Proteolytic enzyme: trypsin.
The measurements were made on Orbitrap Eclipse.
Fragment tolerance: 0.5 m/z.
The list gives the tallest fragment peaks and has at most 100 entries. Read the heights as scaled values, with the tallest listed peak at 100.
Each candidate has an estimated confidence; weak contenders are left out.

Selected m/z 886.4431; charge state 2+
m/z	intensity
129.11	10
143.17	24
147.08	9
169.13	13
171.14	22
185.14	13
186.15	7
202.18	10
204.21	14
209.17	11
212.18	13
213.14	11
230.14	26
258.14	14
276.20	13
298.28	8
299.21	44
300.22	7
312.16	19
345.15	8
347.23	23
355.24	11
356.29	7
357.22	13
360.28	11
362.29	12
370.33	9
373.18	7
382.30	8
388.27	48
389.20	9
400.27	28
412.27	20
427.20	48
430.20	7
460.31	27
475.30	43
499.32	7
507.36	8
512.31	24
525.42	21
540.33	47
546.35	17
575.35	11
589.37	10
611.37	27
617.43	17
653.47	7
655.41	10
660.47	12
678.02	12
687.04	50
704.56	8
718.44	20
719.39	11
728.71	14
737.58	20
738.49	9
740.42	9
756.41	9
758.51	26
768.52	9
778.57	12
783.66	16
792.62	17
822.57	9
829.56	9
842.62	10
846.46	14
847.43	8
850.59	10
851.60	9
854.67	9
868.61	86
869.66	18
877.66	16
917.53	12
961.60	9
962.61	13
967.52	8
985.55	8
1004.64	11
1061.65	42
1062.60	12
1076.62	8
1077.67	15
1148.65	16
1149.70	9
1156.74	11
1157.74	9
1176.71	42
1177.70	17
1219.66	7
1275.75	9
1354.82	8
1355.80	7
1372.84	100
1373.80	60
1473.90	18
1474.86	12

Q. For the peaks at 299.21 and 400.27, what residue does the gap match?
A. Delta = 101.06; match: threonine (T) (residue mass 101.05).

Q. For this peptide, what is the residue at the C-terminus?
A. K = lysine.

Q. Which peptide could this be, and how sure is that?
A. AVQTPVDGSAQTAASPSGK
Certainty: high

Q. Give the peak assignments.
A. 147.08 (y1); 204.21 (y2); 388.27 (y4); 475.30 (y5); 546.35 (y6); 617.43 (y7); 718.44 (y8); 846.46 (y9); 917.53 (y10); 1004.64 (y11); 1061.65 (y12); 1176.71 (y13); 1275.75 (y14); 1372.84 (y15); 687.04 (y15^2+); 1473.90 (y16); 737.58 (y16^2+); 171.14 (b2); 299.21 (b3); 400.27 (b4); 768.52 (b8); 129.11 (y1-18); 382.30 (b4-18); 143.17 (a2); 740.42 (a8); 877.66 (precursor-18^2+); 389.20 (y4 isotope); 719.39 (y8 isotope); 847.43 (y9 isotope); 1062.60 (y12 isotope); 1177.70 (y13 isotope); 1373.80 (y15 isotope); 1474.86 (y16 isotope)

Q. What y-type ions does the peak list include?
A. y1, y2, y4, y5, y6, y7, y8, y9, y10, y11, y12, y13, y14, y15 and y16.

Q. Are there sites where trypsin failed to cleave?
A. There are none.

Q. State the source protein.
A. WD-40 repeat protein (TGME49_313350, A0A125YN87), residues 355 to 373.

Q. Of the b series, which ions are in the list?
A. b2, b3, b4 and b8.